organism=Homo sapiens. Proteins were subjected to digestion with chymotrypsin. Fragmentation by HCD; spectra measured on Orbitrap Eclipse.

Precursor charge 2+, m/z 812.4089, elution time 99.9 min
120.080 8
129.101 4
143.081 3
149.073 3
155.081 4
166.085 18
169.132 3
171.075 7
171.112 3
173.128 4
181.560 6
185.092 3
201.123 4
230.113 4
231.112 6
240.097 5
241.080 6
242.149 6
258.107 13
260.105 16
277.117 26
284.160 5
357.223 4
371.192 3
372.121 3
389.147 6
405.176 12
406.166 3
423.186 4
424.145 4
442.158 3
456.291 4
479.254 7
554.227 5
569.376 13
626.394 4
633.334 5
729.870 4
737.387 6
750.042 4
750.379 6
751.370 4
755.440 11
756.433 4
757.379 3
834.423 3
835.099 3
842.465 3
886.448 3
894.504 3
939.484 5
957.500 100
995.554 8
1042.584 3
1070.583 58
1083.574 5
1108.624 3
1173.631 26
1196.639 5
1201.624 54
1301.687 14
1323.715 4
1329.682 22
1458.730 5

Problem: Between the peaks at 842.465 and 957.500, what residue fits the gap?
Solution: For a gap of 115.035, the match is aspartate (D), with residue mass 115.027.

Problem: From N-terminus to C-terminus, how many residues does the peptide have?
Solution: Number of residues: 14.

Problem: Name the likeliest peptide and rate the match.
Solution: {"SIRVIGESDIMQEF": "99%"}

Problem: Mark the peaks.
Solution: 120.080 -> immonium F, 166.085 -> y1, 171.112 -> int IG, 173.128 -> a2, 201.123 -> b2, 230.113 -> int QE-CO, 240.097 -> int QE-H2O, 258.107 -> int QE, 260.105 -> int MQ, 277.117 -> y2-H2O, 357.223 -> b3, 389.147 -> int MQE, 405.176 -> y3-H2O, 423.186 -> y3, 456.291 -> b4, 479.254 -> b9++, 554.227 -> y4, 569.376 -> b5, 626.394 -> b6, 729.870 -> b13++, 755.440 -> b7, 842.465 -> b8, 939.484 -> b9-H2O, 957.500 -> b9, 1042.584 -> a10, 1070.583 -> b10, 1173.631 -> a11, 1201.624 -> b11, 1301.687 -> a12, 1329.682 -> b12, 1458.730 -> b13

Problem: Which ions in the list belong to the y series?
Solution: y1, y3 and y4.

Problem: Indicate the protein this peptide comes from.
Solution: Sorting nexin-27 (SNX27, Q96L92), residues 248 to 261.

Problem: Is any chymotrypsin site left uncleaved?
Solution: It has none.